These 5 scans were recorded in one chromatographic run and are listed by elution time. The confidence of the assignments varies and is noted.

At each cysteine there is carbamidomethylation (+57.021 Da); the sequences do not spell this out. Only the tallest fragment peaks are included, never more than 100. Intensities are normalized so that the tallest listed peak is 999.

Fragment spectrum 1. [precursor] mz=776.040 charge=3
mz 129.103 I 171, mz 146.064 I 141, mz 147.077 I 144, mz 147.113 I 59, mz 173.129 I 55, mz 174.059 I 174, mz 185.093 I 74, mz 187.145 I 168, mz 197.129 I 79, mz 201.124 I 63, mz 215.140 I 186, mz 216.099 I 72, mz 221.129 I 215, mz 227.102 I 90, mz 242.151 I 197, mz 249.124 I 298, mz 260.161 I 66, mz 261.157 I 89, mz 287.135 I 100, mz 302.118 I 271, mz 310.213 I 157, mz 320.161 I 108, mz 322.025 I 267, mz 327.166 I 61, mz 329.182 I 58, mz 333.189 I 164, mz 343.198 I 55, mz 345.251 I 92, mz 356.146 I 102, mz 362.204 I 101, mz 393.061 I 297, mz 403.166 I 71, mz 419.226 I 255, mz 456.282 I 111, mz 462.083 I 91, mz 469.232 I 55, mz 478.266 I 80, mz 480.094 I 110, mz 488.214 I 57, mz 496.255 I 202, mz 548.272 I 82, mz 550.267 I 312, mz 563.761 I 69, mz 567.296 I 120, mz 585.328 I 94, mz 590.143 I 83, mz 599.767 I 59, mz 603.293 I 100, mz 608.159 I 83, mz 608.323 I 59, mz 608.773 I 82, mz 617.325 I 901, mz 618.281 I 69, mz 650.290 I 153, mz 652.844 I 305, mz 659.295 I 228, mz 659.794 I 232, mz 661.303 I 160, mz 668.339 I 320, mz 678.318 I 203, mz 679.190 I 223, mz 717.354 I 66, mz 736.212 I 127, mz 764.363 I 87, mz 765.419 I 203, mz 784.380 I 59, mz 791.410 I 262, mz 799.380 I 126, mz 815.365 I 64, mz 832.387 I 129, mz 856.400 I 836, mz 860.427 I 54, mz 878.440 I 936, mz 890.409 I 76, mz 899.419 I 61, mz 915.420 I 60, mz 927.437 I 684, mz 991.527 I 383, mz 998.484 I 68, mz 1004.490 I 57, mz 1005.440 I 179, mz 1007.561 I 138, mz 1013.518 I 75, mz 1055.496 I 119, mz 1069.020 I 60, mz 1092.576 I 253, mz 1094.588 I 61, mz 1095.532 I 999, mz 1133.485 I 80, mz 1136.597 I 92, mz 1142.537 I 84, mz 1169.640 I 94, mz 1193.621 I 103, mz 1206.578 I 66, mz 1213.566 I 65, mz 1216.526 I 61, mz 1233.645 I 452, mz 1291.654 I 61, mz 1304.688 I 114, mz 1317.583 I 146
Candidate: [+42.0106]-MQTDKPFDQTTISLQMGTNK
Posterior probability: 0.99
Calculated monoisotopic mass: 2325.0981 Da | Residues whose order the peaks leave open: D4-F7, L14-Q15
Fragment annotation: 129.103 [y1-18]; 146.064 [a1]; 147.113 [y1]; 174.059 [b1]; 261.157 [y2]; 302.118 [b2]; 329.182 [int SLQ]; 362.204 [y3]; 403.166 [b3]; 419.226 [y4]; 488.214 [int PFDQ]; 550.267 [y5]; 608.773 [b10-18(2+)]; 659.295 [b11-18(2+)]; 659.794 [b11-18(2+) 13C]; 661.303 [y6-17]; 791.410 [y7]; 860.427 [y8-18]; 878.440 [y8]; 890.409 [b7]; 991.527 [y9]; 1004.490 [y18-17(2+)]; 1005.440 [b8]; 1092.576 [y10]; 1193.621 [y11]; 1216.526 [b10-18]; 1317.583 [b11-18]

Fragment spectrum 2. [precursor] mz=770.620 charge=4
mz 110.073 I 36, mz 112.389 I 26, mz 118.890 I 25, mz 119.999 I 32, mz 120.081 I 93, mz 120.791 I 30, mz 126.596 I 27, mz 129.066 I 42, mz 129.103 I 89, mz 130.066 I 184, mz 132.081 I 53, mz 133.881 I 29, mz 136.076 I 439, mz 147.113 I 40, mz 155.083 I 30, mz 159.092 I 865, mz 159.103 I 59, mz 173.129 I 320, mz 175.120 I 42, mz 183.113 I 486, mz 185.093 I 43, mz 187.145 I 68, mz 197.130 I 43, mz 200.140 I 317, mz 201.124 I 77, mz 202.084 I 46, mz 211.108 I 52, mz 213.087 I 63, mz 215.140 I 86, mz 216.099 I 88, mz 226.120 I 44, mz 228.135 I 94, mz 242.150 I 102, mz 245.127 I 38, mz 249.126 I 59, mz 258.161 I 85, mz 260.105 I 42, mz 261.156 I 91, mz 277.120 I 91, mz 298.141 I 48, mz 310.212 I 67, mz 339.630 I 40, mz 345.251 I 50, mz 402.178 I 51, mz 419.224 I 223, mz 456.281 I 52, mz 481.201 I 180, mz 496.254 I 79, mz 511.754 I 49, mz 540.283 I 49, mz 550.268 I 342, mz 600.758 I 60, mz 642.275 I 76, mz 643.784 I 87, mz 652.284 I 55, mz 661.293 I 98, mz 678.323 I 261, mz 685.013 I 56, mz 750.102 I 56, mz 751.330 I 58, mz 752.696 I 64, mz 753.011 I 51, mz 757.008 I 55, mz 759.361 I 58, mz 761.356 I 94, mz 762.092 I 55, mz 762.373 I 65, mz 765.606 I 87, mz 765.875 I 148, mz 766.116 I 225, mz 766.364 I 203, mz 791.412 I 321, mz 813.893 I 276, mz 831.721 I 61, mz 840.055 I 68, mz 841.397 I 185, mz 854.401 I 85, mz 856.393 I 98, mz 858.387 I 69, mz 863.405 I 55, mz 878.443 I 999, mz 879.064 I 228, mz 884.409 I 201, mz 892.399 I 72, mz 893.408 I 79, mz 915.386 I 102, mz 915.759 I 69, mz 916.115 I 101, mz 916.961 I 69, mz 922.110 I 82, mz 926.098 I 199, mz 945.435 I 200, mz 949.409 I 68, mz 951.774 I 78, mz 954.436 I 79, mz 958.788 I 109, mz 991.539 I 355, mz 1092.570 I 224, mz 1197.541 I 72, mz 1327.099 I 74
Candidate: [+42.0106]-HLYDPKMQTDKPFDQTTISLQMGTNK
Posterior probability: 0.90
Calculated monoisotopic mass: 3078.4791 Da | Residues whose order the peaks leave open: H1-T16, G23-T24
Fragment annotation: 110.073 [Imm-H]; 120.081 [Imm-F]; 129.103 [y1-18]; 136.076 [Imm-Y]; 147.113 [y1]; 261.156 [y2]; 277.120 [b4-18(2+)]; 419.224 [y4]; 550.268 [y5]; 661.293 [y6-17]; 678.323 [y6]; 766.116 [precursor-18(4+)]; 766.364 [precursor-17(4+)]; 791.412 [y7]; 813.893 [b13-17(2+)]; 878.443 [y8]; 991.539 [y9]; 1092.570 [y10]

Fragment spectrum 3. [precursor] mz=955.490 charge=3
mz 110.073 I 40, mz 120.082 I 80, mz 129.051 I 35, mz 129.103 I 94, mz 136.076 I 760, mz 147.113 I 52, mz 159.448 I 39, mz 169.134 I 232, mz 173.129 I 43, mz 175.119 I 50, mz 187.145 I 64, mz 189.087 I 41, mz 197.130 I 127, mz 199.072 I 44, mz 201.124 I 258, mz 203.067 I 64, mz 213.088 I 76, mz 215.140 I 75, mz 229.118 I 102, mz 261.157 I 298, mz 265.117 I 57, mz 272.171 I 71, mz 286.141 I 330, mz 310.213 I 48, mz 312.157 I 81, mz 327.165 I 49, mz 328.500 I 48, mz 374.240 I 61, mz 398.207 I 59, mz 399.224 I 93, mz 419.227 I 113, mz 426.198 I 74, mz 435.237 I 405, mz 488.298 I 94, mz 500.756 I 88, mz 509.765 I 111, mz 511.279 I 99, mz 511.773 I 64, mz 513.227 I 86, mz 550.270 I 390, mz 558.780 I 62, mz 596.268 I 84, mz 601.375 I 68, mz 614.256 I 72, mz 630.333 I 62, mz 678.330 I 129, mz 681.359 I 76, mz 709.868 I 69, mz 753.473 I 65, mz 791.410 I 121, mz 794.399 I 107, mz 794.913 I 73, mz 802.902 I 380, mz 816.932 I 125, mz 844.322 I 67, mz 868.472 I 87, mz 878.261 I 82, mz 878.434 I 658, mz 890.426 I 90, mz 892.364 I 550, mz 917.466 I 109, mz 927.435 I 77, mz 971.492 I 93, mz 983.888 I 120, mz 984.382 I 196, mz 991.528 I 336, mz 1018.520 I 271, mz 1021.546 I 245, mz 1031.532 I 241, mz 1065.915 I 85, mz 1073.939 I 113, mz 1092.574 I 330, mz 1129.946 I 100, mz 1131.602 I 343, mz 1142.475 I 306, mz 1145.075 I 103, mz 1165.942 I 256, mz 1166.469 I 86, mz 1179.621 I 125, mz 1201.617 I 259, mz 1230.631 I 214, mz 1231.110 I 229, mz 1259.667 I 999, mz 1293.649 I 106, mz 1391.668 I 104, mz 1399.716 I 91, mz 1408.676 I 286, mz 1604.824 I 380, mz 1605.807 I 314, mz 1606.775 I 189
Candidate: [+42.0106]-DIYDQKLTLQPVDNSTISLQMGTNK
Posterior probability: 0.80
Also possible: DIYDQK[+42.0106]LTLQPVDNSTISLQMGTNK (prob. 0.10)
Fragment annotation (best match): 129.103 [y1-18]; 136.076 [Imm-Y]; 147.113 [y1]; 261.157 [y2]; 312.157 [int PVD]; 419.227 [y4]; 426.198 [int PVDN]; 550.270 [y5]; 678.330 [y6]; 791.410 [y7]; 794.399 [y15-17(2+)]; 802.902 [y15(2+)]; 878.434 [y8]; 991.528 [y9]; 1021.546 [y19-18(2+)]; 1092.574 [y10]; 1293.649 [y12]; 1408.676 [y13]

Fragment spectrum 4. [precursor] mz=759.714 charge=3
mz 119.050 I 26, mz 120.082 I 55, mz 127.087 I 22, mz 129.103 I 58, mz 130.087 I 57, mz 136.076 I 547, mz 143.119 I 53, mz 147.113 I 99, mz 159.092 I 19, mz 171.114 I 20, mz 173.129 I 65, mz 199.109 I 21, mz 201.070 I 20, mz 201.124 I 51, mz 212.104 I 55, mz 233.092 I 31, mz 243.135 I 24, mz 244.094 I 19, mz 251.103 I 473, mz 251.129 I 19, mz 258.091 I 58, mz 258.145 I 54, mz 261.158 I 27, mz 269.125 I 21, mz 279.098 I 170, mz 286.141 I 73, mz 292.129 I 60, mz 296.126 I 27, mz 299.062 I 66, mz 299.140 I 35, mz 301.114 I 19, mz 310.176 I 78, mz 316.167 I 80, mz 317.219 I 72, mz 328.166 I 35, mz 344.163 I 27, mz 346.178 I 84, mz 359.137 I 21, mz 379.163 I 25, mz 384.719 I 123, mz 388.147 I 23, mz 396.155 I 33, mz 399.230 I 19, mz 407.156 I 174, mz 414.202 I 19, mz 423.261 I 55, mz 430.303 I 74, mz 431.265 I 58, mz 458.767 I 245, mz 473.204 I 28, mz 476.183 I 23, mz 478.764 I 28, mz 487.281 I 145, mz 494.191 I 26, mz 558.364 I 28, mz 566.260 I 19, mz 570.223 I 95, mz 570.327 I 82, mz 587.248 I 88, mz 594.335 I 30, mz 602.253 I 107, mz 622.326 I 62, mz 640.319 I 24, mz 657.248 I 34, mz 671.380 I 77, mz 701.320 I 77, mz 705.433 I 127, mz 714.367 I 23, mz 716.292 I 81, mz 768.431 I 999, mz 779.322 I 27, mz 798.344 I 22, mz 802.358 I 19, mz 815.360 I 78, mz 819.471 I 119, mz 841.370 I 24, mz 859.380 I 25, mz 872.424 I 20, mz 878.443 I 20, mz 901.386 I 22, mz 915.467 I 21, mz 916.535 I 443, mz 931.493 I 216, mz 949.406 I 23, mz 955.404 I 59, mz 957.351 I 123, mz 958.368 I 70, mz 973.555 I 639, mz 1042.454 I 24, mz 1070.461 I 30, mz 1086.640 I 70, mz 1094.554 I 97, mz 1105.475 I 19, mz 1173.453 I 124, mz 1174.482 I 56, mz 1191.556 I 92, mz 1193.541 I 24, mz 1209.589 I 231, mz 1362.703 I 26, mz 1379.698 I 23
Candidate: [+43.0058]-N[+0.9840]WIEEVTGMSIGPNFQLGLK
Posterior probability: 0.99
Calculated monoisotopic mass: 2276.1147 Da | Residues whose order the peaks leave open: N1-E4, T7-S10, G18-L19
Fragment annotation: 120.082 [Imm-F]; 129.103 [y1-18]; 130.087 [y1-17]; 147.113 [y1]; 159.092 [Imm-W]; 258.145 [int VTG]; 269.125 [int GPN]; 317.219 [y3]; 430.303 [y4]; 458.767 [y8(2+)]; 478.764 [y9-17(2+)]; 487.281 [y9(2+)]; 558.364 [y5]; 570.223 [b4-17]; 587.248 [b4]; 705.433 [y6]; 716.292 [b5]; 798.344 [b6-17]; 815.360 [b6]; 819.471 [y7]; 916.535 [y8]; 973.555 [y9]; 1086.640 [y10]; 1174.482 [b10-17]

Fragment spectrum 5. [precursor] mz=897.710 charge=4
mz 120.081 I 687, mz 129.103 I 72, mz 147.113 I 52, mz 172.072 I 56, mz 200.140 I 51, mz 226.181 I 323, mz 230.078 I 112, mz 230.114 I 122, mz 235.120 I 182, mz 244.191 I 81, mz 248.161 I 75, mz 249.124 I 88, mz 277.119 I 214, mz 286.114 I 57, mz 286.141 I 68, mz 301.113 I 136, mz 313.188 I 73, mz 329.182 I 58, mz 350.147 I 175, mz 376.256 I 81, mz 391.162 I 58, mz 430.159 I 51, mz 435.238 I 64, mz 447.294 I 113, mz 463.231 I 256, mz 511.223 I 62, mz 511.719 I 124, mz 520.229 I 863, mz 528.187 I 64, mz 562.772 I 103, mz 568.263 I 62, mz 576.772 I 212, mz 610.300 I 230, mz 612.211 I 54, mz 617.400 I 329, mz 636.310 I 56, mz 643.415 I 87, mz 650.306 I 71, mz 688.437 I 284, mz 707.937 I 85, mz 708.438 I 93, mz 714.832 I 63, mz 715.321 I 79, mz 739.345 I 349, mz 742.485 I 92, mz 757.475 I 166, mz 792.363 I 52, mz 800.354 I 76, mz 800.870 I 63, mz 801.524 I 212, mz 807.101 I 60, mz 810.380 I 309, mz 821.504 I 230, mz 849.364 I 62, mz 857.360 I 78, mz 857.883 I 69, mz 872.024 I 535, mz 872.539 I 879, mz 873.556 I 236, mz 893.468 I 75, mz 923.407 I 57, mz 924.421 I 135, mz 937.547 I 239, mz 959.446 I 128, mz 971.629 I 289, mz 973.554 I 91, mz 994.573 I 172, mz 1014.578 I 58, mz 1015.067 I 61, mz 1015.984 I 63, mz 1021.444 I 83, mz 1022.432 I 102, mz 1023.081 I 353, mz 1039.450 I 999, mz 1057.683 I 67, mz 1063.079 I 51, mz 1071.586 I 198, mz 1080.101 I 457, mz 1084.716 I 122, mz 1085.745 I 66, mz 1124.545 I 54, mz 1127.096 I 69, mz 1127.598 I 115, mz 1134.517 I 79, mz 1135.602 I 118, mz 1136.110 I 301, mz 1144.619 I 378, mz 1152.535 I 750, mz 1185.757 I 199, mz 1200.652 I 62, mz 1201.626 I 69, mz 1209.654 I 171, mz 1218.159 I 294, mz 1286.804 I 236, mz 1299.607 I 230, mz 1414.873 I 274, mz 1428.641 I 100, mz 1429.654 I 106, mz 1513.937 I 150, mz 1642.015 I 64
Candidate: PHDIFEANDLFENGNMTQVQTTLVALAGLAKTK isolated at M+1
Posterior probability: 0.90
Calculated monoisotopic mass: 3585.8137 Da | Residues whose order the peaks leave open: P1-H2, V24-A25, G28-L29
Fragment annotation: 120.081 [Imm-F]; 129.103 [y1-18]; 147.113 [y1]; 172.072 [int NG]; 200.140 [int AK]; 230.078 [int ND]; 230.114 [int TQ]; 235.120 [b2]; 248.161 [y2]; 249.124 [int FE-28]; 277.119 [int FE]; 286.114 [int NGN]; 301.113 [int AND]; 313.188 [int ALAG]; 329.182 [int TQV]; 350.147 [b3]; 376.256 [y3]; 391.162 [int FEN]; 430.159 [int EAND]; 435.238 [a4]; 447.294 [y4]; 463.231 [b4]; 511.223 [b9-18(2+)]; 511.719 [b9-17(2+)]; 520.229 [b9(2+)]; 568.263 [b10-17(2+)]; 576.772 [b10(2+)]; 610.300 [b5]; 617.400 [y6]; 650.306 [b11(2+)]; 688.437 [y7]; 707.937 [y14(2+)]; 708.438 [y14(2+) 13C]; 714.832 [b12(2+)]; 739.345 [b6]; 757.475 [y15(2+)]; 792.363 [b7-18]; 800.354 [b14(2+)]; 801.524 [y8]; 810.380 [b7]; 821.504 [y16(2+)]; 872.024 [y17(2+)]; 924.421 [b8]; 937.547 [y18(2+)]; 971.629 [y10]; 994.573 [y19(2+)]; 1021.444 [b9-18]; 1022.432 [b9-17]; 1023.081 [y20(2+)]; 1039.450 [b9]; 1071.586 [y21-17(2+)]; 1080.101 [y21(2+)]; 1084.716 [y11]; 1124.545 [a10]; 1134.517 [b10-18]; 1136.110 [y22-17(2+)]; 1144.619 [y22(2+)]; 1152.535 [b10]; 1185.757 [y12]; 1209.654 [y23-17(2+)]; 1218.159 [y23(2+)]; 1286.804 [y13]; 1299.607 [b11]; 1414.873 [y14]; 1428.641 [b12]; 1429.654 [b12 13C]; 1513.937 [y15]

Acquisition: The sample was sourced from Homo sapiens. The proteins were cleaved with trypsin. Note that fragmentation was by HCD.